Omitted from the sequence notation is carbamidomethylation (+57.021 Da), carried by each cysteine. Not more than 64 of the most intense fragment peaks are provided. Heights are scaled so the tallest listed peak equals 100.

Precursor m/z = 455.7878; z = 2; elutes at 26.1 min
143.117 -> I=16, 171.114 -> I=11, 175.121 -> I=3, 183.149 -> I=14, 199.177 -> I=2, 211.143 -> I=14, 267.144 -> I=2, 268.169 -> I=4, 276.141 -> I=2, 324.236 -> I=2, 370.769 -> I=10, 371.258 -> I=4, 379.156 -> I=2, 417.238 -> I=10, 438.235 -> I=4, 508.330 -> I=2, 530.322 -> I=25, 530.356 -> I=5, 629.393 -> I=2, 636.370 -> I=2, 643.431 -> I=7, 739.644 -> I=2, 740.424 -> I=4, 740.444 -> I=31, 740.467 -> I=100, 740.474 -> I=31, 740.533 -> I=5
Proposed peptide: AVPLILER
Confidence: very high, 99%
Mods: none
Mass error: -4.1 ppm
Matched intensity: 65%
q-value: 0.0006
Observed mass: 909.561 Da
Stretches of unproven order: A1-V2, L6-E7
Assignments:
175.12: y1
417.24: y3
530.32: y4
643.43: y5
740.47: y6
171.11: b2
268.17: b3
143.12: a2
183.15: int PL-28
211.14: int PL
324.24: int PLI

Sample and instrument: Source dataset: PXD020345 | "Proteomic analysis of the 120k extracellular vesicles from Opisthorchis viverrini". Biological source: Opisthorchis viverrini. The sample: material: 120k extracellular vesicles from adult worm excretory/secretory products; medium: RPMI 1640 with 1% glucose; extract: intravesicular cargo proteins (sonication release); fraction: gel slice 4. The protease here was trypsin. For these measurements the instrument was TripleTOF 6600.